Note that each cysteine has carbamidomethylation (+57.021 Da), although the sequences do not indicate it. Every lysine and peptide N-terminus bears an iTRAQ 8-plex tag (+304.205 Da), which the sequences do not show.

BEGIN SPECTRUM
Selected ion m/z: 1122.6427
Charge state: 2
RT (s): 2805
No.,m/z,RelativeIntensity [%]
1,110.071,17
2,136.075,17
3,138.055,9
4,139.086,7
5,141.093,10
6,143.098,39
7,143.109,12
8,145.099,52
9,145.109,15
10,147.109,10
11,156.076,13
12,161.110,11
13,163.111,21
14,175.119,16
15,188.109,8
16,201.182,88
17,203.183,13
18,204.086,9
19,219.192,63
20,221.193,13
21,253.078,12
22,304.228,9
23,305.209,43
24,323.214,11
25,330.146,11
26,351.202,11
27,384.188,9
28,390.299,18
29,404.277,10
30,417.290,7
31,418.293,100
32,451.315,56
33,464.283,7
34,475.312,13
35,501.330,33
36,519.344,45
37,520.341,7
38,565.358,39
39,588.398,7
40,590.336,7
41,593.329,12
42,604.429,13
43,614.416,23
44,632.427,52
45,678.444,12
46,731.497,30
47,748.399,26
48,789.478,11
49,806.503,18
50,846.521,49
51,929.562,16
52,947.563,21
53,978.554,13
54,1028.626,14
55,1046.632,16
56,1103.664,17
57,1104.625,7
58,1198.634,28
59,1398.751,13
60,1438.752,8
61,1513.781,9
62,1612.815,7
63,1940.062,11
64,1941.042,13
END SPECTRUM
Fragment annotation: 136.075 = Imm-Y, 305.209 = intact tag, 390.299 = a1, 418.293 = b1, 451.315 = y1, 501.330 = b2-H2O, 519.344 = b2, 565.358 = y2, 604.429 = a3, 614.416 = b3-H2O, 632.427 = b3, 678.444 = y3, 731.497 = b4, 748.399 = y11-H2O++, 789.478 = y4-NH3, 806.503 = y4, 846.521 = b5, 929.562 = b6-H2O, 947.563 = b6, 978.554 = y6, 1028.626 = b7-H2O, 1046.632 = b7, 1103.664 = b8, 1198.634 = y8, 1398.751 = y10, 1438.752 = b11, 1513.781 = y11
Match: LTIVDTVGYGDQINK [high]
Calculated mass: 2243.2623 Da
Intensity explained: 55%
From protein: Septin (C7M84_023431, A0A3R7QM24)
Location: 45-59
Species: Penaeus vannamei
Order taken from the database: G10-D11

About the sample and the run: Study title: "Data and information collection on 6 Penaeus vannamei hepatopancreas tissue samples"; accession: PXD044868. The sample analysed here came from Penaeus vannamei. Experimental condition: material: hepatopancreas; treatment: white spot syndrome virus infection; time: 12 h post infection. The enzyme used for digestion was trypsin. Measured on Q Exactive HF.